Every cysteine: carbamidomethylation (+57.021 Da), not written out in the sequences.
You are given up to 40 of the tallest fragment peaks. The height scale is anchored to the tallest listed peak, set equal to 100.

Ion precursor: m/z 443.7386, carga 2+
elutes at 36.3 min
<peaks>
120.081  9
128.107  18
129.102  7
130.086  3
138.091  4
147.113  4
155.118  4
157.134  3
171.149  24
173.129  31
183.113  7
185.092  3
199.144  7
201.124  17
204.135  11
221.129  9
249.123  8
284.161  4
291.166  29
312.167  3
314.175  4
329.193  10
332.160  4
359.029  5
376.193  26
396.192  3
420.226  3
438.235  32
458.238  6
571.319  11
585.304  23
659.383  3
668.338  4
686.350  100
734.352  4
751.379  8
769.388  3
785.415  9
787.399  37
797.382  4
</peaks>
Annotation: 120.081 imm F | 129.102 y(1)-H2O | 130.086 y(1)-NH3 | 147.113 y(1) | 173.129 a(2) | 183.113 b(2)-H2O | 201.124 b(2) | 204.135 y(2) | 221.129 int. TF-CO | 249.123 int. TF | 284.161 b(3)-H2O | 291.166 y(3) | 396.192 int. TFF | 420.226 y(4)-H2O | 438.235 y(4) | 585.304 y(5) | 668.338 y(6)-H2O | 686.350 y(6) | 769.388 y(7)-H2O | 787.399 y(7)
Assignment: VTTFFSGK (99%)
Mods: none
Calculated mass: 885.4596 Da
Explained intensity: 68%
From protein: ADP-ribosylation factor GTPase-activating protein 1 (ARFGAP1, Q8N6T3)
Residues: 290-297
Organism: Homo sapiens
Neutral mass: 885.463 Da
Residues the ladder does not order: none

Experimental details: Sample organism: Homo sapiens. For these spectra the fragmentation method was HCD.